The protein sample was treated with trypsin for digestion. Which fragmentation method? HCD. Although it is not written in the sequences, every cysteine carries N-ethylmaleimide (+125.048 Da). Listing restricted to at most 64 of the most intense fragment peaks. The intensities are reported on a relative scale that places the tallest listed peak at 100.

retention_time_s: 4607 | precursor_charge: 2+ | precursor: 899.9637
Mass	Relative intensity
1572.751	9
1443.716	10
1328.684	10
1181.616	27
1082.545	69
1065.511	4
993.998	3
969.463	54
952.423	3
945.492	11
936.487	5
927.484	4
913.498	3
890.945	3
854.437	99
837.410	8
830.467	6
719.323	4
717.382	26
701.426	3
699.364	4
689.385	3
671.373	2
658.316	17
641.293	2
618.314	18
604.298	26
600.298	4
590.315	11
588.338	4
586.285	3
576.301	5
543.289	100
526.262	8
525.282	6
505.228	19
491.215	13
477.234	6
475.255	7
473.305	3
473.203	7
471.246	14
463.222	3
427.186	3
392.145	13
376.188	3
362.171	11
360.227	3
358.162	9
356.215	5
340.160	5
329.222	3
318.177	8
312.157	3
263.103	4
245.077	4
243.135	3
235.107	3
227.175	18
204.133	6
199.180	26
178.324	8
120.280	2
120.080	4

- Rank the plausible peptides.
  IIEDFVLDPVDPQNGK, 99%

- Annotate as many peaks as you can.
  120.08 [imm. F] | 199.18 [a2] | 204.13 [y2] | 227.18 [b2] | 235.11 [int DF-CO] | 243.14 [int IE] | 245.08 [int ED] | 263.10 [int DF] | 312.16 [int DPV] | 318.18 [y3] | 340.16 [int PQN] | 356.22 [b3] | 358.16 [int IED] | 360.23 [int FVL] | 362.17 [int DFV] | 392.15 [int EDF] | 471.25 [b4] | 475.26 [int DFVL] | 491.22 [int EDFV] | 505.23 [int IEDF] | 526.26 [y5-NH3] | 543.29 [y5] | 590.32 [a5] | 600.30 [b5-H2O] | 618.31 [b5] | 641.29 [y6-NH3] | 658.32 [y6] | 689.39 [a6] | 717.38 [b6] | 830.47 [b7] | 837.41 [y8-NH3] | 854.44 [y8] | 927.48 [b8-H2O] | 945.49 [b8] | 969.46 [y9] | 1082.55 [y10] | 1181.62 [y11] | 1328.68 [y12] | 1443.72 [y13] | 1572.75 [y14]